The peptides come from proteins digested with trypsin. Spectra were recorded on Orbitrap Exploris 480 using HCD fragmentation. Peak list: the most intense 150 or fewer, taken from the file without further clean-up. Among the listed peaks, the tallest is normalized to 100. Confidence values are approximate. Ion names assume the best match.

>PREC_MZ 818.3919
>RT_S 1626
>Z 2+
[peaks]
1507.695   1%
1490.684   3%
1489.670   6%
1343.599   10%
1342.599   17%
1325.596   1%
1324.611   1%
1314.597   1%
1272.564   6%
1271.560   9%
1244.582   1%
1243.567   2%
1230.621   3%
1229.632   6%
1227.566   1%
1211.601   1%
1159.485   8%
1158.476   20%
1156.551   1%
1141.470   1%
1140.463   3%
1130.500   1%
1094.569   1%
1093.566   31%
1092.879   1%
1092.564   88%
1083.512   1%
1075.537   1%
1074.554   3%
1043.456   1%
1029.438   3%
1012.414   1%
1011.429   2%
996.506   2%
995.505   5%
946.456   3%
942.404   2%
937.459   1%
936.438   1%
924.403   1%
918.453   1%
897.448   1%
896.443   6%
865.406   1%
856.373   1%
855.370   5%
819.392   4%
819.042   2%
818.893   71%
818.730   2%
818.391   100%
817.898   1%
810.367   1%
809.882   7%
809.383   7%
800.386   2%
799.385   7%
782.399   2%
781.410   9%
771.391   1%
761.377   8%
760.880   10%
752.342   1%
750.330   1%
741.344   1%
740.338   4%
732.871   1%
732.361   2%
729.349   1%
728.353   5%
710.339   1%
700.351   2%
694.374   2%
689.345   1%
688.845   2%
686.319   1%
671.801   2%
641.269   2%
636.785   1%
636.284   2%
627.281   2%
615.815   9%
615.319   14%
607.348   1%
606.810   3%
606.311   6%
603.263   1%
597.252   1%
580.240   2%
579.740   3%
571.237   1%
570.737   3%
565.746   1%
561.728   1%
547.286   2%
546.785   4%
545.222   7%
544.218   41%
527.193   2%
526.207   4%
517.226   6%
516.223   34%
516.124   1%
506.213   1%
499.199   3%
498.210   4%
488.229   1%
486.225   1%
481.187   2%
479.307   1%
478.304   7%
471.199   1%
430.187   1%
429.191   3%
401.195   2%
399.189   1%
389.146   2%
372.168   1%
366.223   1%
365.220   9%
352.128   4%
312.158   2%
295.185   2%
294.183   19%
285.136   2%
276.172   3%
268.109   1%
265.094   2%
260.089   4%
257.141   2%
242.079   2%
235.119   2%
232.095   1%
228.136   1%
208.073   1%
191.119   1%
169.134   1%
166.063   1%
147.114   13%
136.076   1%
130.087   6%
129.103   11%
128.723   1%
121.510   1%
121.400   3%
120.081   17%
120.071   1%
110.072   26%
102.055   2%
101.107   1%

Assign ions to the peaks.
147.114 y1 | 294.183 y2 | 365.220 y3 | 478.304 y4 | 607.348 y5 | 694.374 y6 | 781.410 y7 | 896.443 y8 | 995.505 y9 | 1092.564 y10 | 546.785 y10²⁺ | 1229.632 y11 | 615.319 y11²⁺ | 688.845 y12²⁺ | 732.361 y13²⁺ | 760.880 y14²⁺ | 260.089 b3 | 544.218 b5 | 641.269 b6 | 740.338 b7 | 855.370 b8 | 942.404 b9 | 1029.438 b10 | 1158.476 b11 | 579.740 b11²⁺ | 1271.560 b12 | 636.284 b12²⁺ | 1342.599 b13 | 671.801 b13²⁺ | 1489.670 b14 | 129.103 y1-H2O | 130.087 y1-NH3 | 276.172 y2-H2O | 1074.554 y10-H2O | 1075.537 y10-NH3 | 1211.601 y11-H2O | 606.311 y11-H2O²⁺ | 242.079 b3-H2O | 389.146 b4-H2O | 526.207 b5-H2O | 924.403 b9-H2O | 1011.429 b10-H2O | 506.213 b10-H2O²⁺ | 1140.463 b11-H2O | 570.737 b11-H2O²⁺ | 627.281 b12-H2O²⁺ | 232.095 a3 | 516.223 a5 | 1243.567 a12 | 1314.597 a13 | 809.383 prec-H2O²⁺ | 818.391 prec²⁺ | 235.119 int HP | 257.141 int FH-CO | 285.136 int FH | 312.158 int PVD | 372.168 int SFH | 399.189 int PVDS | 429.191 int GSFH | 486.225 int PVDSS | 101.107 imm(K) | 102.055 imm(E) | 110.072 imm(H) | 120.081 imm(F) | 295.185 y2+i | 366.223 y3+i | 479.307 y4+i | 517.226 a5+i | 545.222 b5+i | 547.286 y10²⁺+i | 571.237 b11-H2O²⁺+i | 580.240 b11²⁺+i | 606.810 y11-H2O²⁺+i | 615.815 y11²⁺+i | 636.785 b12²⁺+i | 689.345 y12²⁺+i | 741.344 b7+i | 761.377 y14²⁺+i | 809.882 prec-H2O²⁺+i | 818.893 prec²⁺+i | 819.392 prec²⁺+2i | 856.373 b8+i | 897.448 y8+i | 996.506 y9+i | 1093.566 y10+i | 1094.569 y10+2i | 1141.470 b11-H2O+i | 1159.485 b11+i | 1272.564 b12+i | 1343.599 b13+i | 1490.684 b14+i

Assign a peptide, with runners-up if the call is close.
DGSFHPVDSSELAFK [0.99]

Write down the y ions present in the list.
y1, y2, y3, y4, y5, y6, y7, y8, y9, y10, y11, y12, y13 and y14.